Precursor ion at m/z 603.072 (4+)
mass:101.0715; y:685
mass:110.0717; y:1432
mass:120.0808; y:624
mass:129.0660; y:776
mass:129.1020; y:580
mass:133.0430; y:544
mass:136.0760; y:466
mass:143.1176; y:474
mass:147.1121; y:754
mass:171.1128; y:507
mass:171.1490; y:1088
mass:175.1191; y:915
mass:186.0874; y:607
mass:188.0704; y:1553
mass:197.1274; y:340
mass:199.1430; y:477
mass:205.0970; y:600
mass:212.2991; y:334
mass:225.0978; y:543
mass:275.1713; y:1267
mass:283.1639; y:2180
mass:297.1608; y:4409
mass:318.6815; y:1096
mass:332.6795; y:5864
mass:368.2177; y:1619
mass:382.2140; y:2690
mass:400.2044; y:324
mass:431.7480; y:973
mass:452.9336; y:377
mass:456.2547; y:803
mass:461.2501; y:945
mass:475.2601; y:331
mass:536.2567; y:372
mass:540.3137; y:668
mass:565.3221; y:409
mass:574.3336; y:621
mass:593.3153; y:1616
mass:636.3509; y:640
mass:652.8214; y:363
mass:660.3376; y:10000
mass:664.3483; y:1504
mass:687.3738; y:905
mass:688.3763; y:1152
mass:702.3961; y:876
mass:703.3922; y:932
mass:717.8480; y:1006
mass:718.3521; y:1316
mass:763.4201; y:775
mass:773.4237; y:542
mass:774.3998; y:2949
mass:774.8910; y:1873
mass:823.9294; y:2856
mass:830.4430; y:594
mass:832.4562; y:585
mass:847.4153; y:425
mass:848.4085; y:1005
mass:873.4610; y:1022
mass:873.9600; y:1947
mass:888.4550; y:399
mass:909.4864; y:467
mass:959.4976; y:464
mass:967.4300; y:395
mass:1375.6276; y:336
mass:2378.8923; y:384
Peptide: GRLEHAVVLDPVRQEEFTASR, 0.90
Chemical formula: C104H169N33O33
Intensity explained: 62%
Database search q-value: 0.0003
Neutral mass: 2408.259 Da
Ion assignments:
mass:101.0715; y:685; ann:Imm-Q
mass:110.0717; y:1432; ann:Imm-H
mass:120.0808; y:624; ann:Imm-F
mass:129.0660; y:776; ann:unassigned
mass:129.1020; y:580; ann:unassigned
mass:133.0430; y:544; ann:unassigned
mass:136.0760; y:466; ann:unassigned
mass:143.1176; y:474; ann:internal AV-CO
mass:147.1121; y:754; ann:unassigned
mass:171.1128; y:507; ann:internal AV
mass:171.1490; y:1088; ann:internal VV-CO
mass:175.1191; y:915; ann:y1
mass:186.0874; y:607; ann:unassigned
mass:188.0704; y:1553; ann:unassigned
mass:197.1274; y:340; ann:internal PV
mass:199.1430; y:477; ann:internal VV
mass:205.0970; y:600; ann:unassigned
mass:212.2991; y:334; ann:unassigned
mass:225.0978; y:543; ann:unassigned
mass:275.1713; y:1267; ann:unassigned
mass:283.1639; y:2180; ann:unassigned
mass:297.1608; y:4409; ann:b5^2+
mass:318.6815; y:1096; ann:unassigned
mass:332.6795; y:5864; ann:b6^2+
mass:368.2177; y:1619; ann:unassigned
mass:382.2140; y:2690; ann:b7^2+
mass:400.2044; y:324; ann:unassigned
mass:431.7480; y:973; ann:b8^2+
mass:452.9336; y:377; ann:unassigned
mass:456.2547; y:803; ann:b4
mass:461.2501; y:945; ann:unassigned
mass:475.2601; y:331; ann:unassigned
mass:536.2567; y:372; ann:unassigned
mass:540.3137; y:668; ann:unassigned
mass:565.3221; y:409; ann:a5
mass:574.3336; y:621; ann:unassigned
mass:593.3153; y:1616; ann:b5
mass:636.3509; y:640; ann:unassigned
mass:652.8214; y:363; ann:unassigned
mass:660.3376; y:10000; ann:y11^2+
mass:664.3483; y:1504; ann:b6
mass:687.3738; y:905; ann:unassigned
mass:688.3763; y:1152; ann:unassigned
mass:702.3961; y:876; ann:unassigned
mass:703.3922; y:932; ann:unassigned
mass:717.8480; y:1006; ann:y12^2+
mass:718.3521; y:1316; ann:y12^2+ iso1
mass:763.4201; y:775; ann:b7
mass:773.4237; y:542; ann:unassigned
mass:774.3998; y:2949; ann:y13^2+
mass:774.8910; y:1873; ann:unassigned
mass:823.9294; y:2856; ann:y14^2+
mass:830.4430; y:594; ann:unassigned
mass:832.4562; y:585; ann:unassigned
mass:847.4153; y:425; ann:unassigned
mass:848.4085; y:1005; ann:unassigned
mass:873.4610; y:1022; ann:y15^2+
mass:873.9600; y:1947; ann:y15^2+ iso1
mass:888.4550; y:399; ann:unassigned
mass:909.4864; y:467; ann:unassigned
mass:959.4976; y:464; ann:unassigned
mass:967.4300; y:395; ann:unassigned
mass:1375.6276; y:336; ann:unassigned
mass:2378.8923; y:384; ann:unassigned

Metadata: Digestion protease: trypsin.